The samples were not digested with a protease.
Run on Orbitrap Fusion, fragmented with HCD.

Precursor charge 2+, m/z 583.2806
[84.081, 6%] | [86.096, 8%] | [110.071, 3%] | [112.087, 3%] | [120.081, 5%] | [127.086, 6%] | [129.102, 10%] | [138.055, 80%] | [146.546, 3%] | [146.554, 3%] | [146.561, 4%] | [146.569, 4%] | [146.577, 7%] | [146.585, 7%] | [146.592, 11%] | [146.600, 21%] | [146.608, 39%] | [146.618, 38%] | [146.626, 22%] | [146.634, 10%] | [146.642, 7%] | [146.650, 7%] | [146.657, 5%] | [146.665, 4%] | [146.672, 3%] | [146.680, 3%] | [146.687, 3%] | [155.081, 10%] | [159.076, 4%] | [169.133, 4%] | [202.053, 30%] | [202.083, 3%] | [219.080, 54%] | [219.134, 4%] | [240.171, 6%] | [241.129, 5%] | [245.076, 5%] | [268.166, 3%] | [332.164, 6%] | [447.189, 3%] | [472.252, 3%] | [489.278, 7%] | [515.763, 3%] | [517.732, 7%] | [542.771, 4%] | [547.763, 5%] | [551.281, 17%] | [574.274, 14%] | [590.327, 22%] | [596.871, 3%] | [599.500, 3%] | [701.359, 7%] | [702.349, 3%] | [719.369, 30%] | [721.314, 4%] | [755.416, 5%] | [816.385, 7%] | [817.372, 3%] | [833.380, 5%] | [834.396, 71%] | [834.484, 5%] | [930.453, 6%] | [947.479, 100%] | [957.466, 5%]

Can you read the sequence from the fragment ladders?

Converting the precursor at m/z 583.2806 (2+) to neutral mass gives 1164.547 Da.

For the y series, read from the C-terminus and start from water plus a proton (19.018):
y2 219.134: +200.116 = a gap that may be L/I + S, or T + V (this step gives no order)
y4 489.278: +270.144 = a gap that may be N + R (this step gives no order)
y5 590.327: +101.049 = T
y6 719.369: +129.042 = E
y7 834.396: +115.027 = D
y8 947.479: +113.083 = L/I
Interval from the last y ion to the full peptide (MH+): 218.07 = a gap that may be A + M(+15.99), or M + S (this step gives no order)

Stepping through the b ions from the N-terminus, beginning from a proton (1.007):
b2 219.080: +218.073 = a gap that may be A + M(+15.99), or M + S (this step gives no order)
b3 332.164: +113.084 = L/I
b4 447.189: +115.025 = D
b? 833.380: +386.191 = a gap of unknown composition
Final b -> MH+ less water: 314.16 = a gap that may be K + W (this step gives no order)

Across the two ladders, b 833.380 to the complement of y 489.278: 156.10 = R
Across the two ladders, b 833.380 to the complement of y 219.134: 114.05 = N

Result: [218.073 Da]LDETRN[200.116 Da], incomplete where a mass is shown. L is written for L/I.

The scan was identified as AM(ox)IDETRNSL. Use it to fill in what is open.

AM(ox) weighs 218.073, for the gap of 218.073.
SL weighs 200.116, for the gap of 200.116.
The peptide's calculated mass is 1164.544 Da.

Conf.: 0.99
What each peak is:
947.479,y8
834.396,y7
219.080,b2
719.369,y6
590.327,y5
551.281,precursor-CH4SO++
574.274,precursor-H2O++
155.081,b2-CH4SO
86.096,imm L/I
489.278,y4
701.359,y6-H2O
517.732,b9++
816.385,y7-H2O
930.453,y8-NH3
332.164,b3
833.380,b7
245.076,int(DE)
547.763,y9++
219.134,y2
817.372,y7-NH3
202.083,int(NS)
268.166,b3-CH4SO
515.763,y9-CH4SO++
472.252,y4-NH3
112.087,imm R-NH3
447.189,b4